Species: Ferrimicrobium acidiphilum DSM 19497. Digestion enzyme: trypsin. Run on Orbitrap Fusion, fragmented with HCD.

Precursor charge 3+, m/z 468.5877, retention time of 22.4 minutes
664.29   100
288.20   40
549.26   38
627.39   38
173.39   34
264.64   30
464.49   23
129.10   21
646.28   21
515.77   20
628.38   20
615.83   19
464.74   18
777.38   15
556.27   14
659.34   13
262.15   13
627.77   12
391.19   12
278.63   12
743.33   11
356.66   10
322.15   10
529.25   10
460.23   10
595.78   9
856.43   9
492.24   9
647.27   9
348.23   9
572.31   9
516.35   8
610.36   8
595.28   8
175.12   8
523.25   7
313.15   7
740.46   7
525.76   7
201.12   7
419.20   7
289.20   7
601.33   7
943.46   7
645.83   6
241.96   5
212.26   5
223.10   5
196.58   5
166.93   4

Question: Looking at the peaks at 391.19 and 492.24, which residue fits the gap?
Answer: Difference 101.05, in line with threonine (T) (residue mass 101.05).

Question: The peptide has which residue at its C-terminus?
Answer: The residue is arginine (R).

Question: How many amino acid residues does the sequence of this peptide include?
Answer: It contains 13 residues.

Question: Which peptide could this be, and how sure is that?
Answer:
#1 LKLSGQIN(deam)GTESR - high, 99%

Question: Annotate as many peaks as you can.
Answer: 175.12: y1 | 262.15: y2 | 391.19: y3 | 492.24: y4 | 549.26: y5 | 664.29: y6 | 777.38: y7 | 627.39: b6 | 740.46: b7 | 646.28: y6-H2O | 647.27: y6-NH3 | 610.36: b6-NH3

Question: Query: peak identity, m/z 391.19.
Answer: Identity of m/z 391.19: y3 - the last 3 residues (ESR), charge 1+.

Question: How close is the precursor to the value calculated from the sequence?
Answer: -0.2 ppm, based on a calculated m/z of 468.5878.